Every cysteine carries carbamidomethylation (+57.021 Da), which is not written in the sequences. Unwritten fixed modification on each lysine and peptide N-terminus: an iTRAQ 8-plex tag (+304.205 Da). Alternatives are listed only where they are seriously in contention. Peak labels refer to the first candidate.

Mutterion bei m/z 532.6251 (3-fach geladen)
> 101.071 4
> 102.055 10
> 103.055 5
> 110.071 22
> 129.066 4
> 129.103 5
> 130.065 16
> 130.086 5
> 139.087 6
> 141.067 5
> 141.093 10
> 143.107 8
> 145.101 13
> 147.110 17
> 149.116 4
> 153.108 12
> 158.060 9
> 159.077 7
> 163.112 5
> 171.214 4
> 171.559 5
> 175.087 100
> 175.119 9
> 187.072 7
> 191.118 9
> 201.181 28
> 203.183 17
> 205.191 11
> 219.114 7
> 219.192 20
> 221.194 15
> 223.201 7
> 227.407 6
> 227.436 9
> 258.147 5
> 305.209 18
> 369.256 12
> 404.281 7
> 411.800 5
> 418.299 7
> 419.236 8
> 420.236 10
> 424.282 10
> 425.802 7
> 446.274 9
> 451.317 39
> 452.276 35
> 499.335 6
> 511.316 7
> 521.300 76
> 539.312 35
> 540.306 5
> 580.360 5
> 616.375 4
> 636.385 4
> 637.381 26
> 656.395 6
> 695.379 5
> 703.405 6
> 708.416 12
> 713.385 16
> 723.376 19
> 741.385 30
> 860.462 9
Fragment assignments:
m/z 451.317: y1 +K
m/z 580.360: y2 +E
m/z 708.416: y3 +Q
m/z 452.276: b1 +F
m/z 539.312: b2 +S
m/z 741.385: b4 +AM
m/z 419.236: y4-H2O++
m/z 521.300: b2-H2O
m/z 723.376: b4-H2O
m/z 424.282: a1
m/z 511.316: a2
m/z 101.071: Imm-Q
m/z 102.055: Imm-E
m/z 305.209: intact tag
Proposed sequence: FSAMFQEK [very strong]
Monoisotopic mass: 1594.8639 Da; Matched intensity: 36%; Cleavages seen: 6 of 7; Observed mass: 1594.853 Da; Order not fixed by the main ion series: A3-M4

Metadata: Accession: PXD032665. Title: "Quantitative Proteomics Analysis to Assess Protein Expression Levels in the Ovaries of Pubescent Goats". This one is from Capra hircus. Conditions of this sample: strain: Anhui white goat; material: ovary; itraq mix: prepubertal and pubertal ovaries. The digesting enzyme was trypsin. Recorded on Q Exactive HF.